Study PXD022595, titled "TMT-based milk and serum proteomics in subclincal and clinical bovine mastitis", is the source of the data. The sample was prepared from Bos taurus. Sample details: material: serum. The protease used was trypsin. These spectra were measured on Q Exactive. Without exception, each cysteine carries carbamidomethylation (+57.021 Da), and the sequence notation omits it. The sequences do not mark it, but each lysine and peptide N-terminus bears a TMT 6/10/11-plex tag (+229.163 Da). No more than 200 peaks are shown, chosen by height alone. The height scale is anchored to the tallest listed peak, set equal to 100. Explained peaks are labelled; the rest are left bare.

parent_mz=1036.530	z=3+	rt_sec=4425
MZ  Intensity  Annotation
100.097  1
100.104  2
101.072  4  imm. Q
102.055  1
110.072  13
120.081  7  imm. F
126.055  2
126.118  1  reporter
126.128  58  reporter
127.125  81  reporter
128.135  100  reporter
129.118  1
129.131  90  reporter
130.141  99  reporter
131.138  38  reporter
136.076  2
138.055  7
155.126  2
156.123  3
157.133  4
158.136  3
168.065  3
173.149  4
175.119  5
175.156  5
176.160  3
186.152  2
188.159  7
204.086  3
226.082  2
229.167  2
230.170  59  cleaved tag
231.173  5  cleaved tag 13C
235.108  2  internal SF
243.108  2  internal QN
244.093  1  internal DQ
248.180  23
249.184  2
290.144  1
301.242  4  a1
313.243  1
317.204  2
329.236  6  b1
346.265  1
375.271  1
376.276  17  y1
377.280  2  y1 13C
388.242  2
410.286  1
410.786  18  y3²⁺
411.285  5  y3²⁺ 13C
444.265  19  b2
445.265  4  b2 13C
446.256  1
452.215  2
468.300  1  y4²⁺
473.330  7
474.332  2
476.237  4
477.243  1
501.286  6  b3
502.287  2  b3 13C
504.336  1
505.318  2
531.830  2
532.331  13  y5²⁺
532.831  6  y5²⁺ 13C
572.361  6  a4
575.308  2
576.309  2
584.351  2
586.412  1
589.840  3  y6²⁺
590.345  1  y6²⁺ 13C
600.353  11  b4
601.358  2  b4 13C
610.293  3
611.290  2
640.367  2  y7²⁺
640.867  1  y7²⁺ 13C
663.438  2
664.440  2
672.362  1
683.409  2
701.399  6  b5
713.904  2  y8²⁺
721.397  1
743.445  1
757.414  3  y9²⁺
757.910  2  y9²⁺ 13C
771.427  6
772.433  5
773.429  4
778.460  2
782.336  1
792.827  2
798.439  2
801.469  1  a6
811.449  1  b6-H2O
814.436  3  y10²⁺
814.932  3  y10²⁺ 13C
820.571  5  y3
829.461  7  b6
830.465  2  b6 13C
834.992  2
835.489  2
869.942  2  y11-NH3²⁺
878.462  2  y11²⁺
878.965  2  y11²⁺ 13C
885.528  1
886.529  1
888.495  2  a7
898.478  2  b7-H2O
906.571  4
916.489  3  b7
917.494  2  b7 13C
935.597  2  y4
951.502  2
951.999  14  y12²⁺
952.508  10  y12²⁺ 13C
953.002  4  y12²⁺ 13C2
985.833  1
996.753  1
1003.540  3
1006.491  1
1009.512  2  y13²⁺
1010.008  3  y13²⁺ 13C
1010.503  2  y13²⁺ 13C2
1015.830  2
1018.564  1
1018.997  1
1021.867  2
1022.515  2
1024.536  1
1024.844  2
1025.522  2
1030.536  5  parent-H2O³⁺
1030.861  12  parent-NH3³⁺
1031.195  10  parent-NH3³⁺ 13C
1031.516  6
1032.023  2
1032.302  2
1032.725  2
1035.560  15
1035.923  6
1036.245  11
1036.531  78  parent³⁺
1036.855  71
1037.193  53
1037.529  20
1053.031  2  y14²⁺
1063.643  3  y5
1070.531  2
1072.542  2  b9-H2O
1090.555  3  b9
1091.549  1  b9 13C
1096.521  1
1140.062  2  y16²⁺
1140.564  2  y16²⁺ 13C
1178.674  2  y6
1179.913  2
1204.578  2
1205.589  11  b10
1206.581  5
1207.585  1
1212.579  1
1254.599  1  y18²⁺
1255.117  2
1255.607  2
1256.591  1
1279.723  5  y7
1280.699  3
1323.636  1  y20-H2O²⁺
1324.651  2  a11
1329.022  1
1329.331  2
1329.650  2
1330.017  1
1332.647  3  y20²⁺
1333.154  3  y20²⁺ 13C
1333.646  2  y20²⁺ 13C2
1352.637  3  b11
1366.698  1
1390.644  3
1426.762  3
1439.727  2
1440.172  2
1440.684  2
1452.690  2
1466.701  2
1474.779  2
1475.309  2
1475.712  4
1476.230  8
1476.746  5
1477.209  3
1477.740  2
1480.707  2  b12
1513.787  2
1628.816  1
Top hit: VDGVTQSSSN(+0.98)FQNSFTDQDSKK
Conf.: very strong
Modifications: deamidation on N10
Monoisotopic mass: 3106.5663 Da
Matched intensity: 66%
Residues whose order the peaks leave open: S20-K21